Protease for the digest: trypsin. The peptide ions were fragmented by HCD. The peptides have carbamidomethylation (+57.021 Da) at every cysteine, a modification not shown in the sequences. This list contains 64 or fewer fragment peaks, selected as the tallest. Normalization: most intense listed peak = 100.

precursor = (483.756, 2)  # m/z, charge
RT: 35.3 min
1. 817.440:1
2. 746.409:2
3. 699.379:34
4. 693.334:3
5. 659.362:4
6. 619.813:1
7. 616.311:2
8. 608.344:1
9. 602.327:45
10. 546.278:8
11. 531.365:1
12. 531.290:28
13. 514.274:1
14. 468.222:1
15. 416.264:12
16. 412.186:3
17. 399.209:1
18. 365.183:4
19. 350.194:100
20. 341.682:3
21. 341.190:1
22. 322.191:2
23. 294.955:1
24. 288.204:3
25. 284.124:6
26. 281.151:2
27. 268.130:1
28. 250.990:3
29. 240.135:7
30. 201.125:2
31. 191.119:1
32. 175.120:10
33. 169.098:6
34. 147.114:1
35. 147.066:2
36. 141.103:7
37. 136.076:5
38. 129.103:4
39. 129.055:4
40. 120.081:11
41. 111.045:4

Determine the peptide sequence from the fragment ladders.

The precursor ion (m/z 483.756, charge 2+) has a neutral mass of 965.497 Da.

The y series goes from the C-terminus, and its starting value is water plus a proton (19.018):
y1 175.120: +156.102 = R
y2 288.204: +113.084 = L/I
y3 416.264: +128.060 = Q
y4 531.290: +115.026 = D
y5 602.327: +71.037 = A
y6 699.379: +97.052 = P
Difference between MH+ and the last y ion: 267.13 = a gap that this step does not resolve

b series from the N-terminal end, starting value H+ (1.007):
b 268.130: +267.123 = a gap that this step does not resolve
b 365.183: +97.053 = P

Reading, N- to C-terminus: <267.123>PADQLR (unresolved stretches are given as masses). L = Leu or Ile.

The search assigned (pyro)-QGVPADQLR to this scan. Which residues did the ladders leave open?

267.123 Da is (pyro)-QGV, whose residues add up to 267.122.
Its calculated mass is 965.493 Da, and the precursor gives 965.497.

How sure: firm
Marked peaks:
ion	m/z
int(PA-CO)	141.103
int(PA)	169.098
y1	175.120
a3	240.135
b3	268.130
int(PAD)	284.124
y2	288.204
y6-H2O²⁺	341.190
y6-NH3²⁺	341.682
y6²⁺	350.194
b4	365.183
int(PADQ)	412.186
y3	416.264
y4	531.290
y5	602.327
y6	699.379